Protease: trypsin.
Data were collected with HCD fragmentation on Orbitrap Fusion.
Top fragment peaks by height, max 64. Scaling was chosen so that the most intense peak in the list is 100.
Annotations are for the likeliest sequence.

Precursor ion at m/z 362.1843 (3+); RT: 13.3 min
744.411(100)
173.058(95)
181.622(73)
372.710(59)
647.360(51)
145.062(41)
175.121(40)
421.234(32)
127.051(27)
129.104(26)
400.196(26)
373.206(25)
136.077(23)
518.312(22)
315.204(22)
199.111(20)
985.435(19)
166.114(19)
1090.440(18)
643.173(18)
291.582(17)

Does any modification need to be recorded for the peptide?
No modification to report.

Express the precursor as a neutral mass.
1083.531 Da, calculated as (m/z − 1.00728) × 3.

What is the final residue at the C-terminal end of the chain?
The residue is arginine (R).

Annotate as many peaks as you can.
  145.06 a2
  173.06 b2
  175.12 y1
  372.71 y6^2
  421.23 y7^2
  518.31 y4
  647.36 y5
  744.41 y6

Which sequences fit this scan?
DGAPPENTKR [near certain]

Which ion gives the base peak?
What appears at m/z 744.411 is y6, namely the last 6 residues (PENTKR), charge 1+.

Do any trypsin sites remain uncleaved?
Uncut after K9; total 1.

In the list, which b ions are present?
b2.

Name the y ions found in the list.
y1, y4, y5, y6 and y7.